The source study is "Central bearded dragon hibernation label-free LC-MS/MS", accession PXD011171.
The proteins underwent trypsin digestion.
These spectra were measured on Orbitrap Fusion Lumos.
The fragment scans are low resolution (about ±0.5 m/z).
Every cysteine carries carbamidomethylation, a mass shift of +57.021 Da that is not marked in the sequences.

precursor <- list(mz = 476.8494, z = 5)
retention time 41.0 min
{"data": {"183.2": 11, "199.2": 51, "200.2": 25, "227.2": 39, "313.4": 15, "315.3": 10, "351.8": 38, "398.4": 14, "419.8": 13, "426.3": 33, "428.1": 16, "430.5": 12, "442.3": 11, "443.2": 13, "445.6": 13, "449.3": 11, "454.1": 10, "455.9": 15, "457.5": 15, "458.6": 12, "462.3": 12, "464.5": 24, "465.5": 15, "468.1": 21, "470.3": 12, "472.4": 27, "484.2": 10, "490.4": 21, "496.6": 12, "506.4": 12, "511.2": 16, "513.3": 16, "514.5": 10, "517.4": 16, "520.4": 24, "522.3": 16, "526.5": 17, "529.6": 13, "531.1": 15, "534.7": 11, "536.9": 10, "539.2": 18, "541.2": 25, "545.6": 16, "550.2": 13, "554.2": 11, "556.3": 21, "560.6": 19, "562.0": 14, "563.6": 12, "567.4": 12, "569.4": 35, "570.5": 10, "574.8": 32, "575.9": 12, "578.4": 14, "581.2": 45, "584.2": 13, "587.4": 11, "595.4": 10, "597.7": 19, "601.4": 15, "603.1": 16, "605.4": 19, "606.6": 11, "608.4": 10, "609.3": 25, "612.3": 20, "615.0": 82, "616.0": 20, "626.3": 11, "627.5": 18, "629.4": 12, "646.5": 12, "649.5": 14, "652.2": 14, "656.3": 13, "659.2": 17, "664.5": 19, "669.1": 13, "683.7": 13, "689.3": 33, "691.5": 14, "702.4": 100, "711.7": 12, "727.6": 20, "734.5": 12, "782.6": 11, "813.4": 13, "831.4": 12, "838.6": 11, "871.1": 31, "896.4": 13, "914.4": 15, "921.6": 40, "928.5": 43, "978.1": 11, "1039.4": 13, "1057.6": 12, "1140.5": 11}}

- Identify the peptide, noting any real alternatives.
  ILAQITGTEHMKEPEPDNTKK - 99%

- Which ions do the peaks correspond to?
  199.2 -> a2 | 227.2 -> b2 | 351.8 -> y6 2+ | 426.3 -> b4 | 490.4 -> y4 | 581.2 -> y15 3+ | 587.4 -> y5-H2O | 605.4 -> y5 | 615.0 -> y16 3+ | 702.4 -> y6 | 727.6 -> y12 2+ | 831.4 -> y7 | 871.1 -> y15 2+ | 921.6 -> y16 2+ | 928.5 -> y8 | 978.1 -> y17 2+ | 1057.6 -> y9

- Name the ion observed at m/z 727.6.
  What appears at m/z 727.6 is y12 2+, namely the last 12 residues (HMKEPEPDNTKK), charge 2+.

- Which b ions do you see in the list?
  b2 and b4.